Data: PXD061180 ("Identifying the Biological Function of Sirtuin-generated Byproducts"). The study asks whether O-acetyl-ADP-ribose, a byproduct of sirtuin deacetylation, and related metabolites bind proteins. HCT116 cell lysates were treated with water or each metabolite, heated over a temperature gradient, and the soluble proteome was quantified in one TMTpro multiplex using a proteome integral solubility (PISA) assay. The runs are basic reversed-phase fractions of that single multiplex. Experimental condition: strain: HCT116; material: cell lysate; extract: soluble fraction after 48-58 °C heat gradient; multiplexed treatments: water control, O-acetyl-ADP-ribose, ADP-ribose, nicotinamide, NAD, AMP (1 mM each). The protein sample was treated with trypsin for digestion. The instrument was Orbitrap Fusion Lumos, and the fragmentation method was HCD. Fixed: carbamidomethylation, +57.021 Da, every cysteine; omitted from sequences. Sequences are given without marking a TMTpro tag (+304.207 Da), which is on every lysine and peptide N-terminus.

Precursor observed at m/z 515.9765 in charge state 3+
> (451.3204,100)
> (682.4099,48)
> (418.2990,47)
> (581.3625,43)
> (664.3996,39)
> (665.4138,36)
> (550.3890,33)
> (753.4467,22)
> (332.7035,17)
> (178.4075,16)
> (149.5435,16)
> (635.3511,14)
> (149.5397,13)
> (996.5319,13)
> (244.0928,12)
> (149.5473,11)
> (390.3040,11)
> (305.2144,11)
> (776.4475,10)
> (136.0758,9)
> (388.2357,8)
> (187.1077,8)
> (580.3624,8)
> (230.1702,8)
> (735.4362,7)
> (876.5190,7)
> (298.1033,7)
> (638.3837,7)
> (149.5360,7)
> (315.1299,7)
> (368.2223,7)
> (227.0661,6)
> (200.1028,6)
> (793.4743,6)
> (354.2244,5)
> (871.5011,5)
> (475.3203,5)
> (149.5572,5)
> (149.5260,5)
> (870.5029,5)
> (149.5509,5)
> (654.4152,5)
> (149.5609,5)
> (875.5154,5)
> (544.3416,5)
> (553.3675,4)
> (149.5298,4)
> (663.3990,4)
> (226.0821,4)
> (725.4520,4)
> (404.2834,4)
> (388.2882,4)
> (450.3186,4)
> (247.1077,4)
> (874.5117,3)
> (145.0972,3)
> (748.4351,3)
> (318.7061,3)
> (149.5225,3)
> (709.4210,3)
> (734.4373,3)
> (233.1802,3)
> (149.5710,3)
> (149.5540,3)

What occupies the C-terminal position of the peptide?
Lysine (K).

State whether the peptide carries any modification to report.
Negative.

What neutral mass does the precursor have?
In daltons, 1544.908, from (m/z − 1.00728) × 3.

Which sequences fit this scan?
#1 IYTAQDVK (confident)

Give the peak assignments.
y1 451.3204; y2 550.3890; y3 665.4138; y4 793.4743; b1 418.2990; b2 581.3625; b3 682.4099; b4 753.4467; b6 996.5319; y4-NH3 776.4475; y4-H2O(2+) 388.2357; b3-H2O 664.3996; b4-H2O 735.4362; a1 390.3040; a2 553.3675; a3 654.4152; a4 725.4520; int. AQ 200.1028; int. QD 244.0928; int. AQD 315.1299; Y immonium 136.0758; cleaved tag 305.2144

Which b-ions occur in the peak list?
b1, b2, b3, b4 and b6.

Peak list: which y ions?
y1, y2, y3 and y4.